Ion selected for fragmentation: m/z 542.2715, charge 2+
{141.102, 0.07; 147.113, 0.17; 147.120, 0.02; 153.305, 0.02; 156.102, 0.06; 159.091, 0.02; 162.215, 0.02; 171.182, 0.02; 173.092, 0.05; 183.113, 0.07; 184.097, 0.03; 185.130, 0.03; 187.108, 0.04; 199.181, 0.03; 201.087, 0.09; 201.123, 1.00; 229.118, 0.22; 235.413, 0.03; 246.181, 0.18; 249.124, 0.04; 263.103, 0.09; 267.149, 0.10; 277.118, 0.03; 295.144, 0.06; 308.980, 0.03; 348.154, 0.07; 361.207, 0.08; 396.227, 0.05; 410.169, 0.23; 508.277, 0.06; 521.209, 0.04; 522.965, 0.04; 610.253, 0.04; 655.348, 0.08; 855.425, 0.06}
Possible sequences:
1. DLAEFFDVK	0.99
Modifications: none | Precursor mass error: +0.0 ppm | Cleavages seen: 6 of 8 | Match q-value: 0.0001 | Source protein: Polycomb protein eed-A (MMYC01_200981, A0A175WGD8) | Measured neutral mass: 1082.528 Da | Order taken from the database: D1-L2, A3-E4
Peaks accounted for:
| m/z | ion |
|---|---|
| 147.113 | y1 |
| 173.092 | AE-CO internal |
| 185.130 | LA internal |
| 201.087 | AE internal |
| 201.123 | a2 |
| 229.118 | b2 |
| 246.181 | y2 |
| 249.124 | EF-CO internal |
| 263.103 | FD internal |
| 267.149 | FF-CO internal |
| 277.118 | EF internal |
| 295.144 | FF internal |
| 348.154 | AEF internal |
| 361.207 | y3 |
| 410.169 | FFD internal |
| 508.277 | y4 |
| 655.348 | y5 |
| 855.425 | y7 |

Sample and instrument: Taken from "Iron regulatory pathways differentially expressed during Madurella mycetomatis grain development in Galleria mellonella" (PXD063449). Taxon: Madurella mycetomatis. Sample details: strain: MM55; material: mycelia; treatment: iron limitation; time: 7 days; medium: iron-deplete yeast nitrogen base with glucose and glutamine, pH 6.5; extract: SDS lysate, FASP tryptic digest. The digesting enzyme was trypsin. Instrument: Q Exactive; fragmentation: HCD.